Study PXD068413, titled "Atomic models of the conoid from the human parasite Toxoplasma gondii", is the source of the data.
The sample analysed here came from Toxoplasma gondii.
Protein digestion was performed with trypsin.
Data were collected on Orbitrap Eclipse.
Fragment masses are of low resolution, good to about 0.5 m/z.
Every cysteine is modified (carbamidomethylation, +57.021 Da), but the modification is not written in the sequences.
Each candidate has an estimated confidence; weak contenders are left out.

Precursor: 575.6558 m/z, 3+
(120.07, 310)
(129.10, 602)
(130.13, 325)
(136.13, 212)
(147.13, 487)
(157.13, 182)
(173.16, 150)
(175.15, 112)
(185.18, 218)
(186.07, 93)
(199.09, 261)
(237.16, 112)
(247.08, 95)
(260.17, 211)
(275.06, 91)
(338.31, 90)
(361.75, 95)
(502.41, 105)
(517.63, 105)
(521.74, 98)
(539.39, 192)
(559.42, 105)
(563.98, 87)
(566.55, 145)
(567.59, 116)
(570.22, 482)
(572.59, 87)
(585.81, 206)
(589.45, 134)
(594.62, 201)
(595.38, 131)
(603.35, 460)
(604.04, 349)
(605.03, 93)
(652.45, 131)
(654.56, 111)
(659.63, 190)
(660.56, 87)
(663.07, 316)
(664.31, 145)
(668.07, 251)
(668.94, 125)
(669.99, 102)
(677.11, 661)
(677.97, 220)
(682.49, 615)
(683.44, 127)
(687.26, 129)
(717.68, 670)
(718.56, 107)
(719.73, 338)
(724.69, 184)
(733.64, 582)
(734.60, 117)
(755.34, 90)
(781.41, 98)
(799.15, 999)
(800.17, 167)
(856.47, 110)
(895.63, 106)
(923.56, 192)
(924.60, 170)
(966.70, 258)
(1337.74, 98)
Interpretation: KYNCRPTITAFLIK (0.99)
Precursor error: +0.7 ppm | Explained intensity: 40% | Bonds covered: 8 of 13 | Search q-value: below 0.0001 | Measured neutral mass: 1723.946 Da | Order not fixed by the main ion series: N3-R5, P6-I8, T9-A10
Labelled peaks: y1 at 147.13, y2 at 260.17, y12²⁺ at 717.68, y13²⁺ at 799.15, b5²⁺ at 361.75, b8²⁺ at 517.63, b10²⁺ at 603.35, b11²⁺ at 677.11, b12²⁺ at 733.64, y1-H2O at 129.10, b11-H2O²⁺ at 668.07, y9²⁺ or y4-H2O at 502.41, immonium F at 120.07, immonium Y at 136.13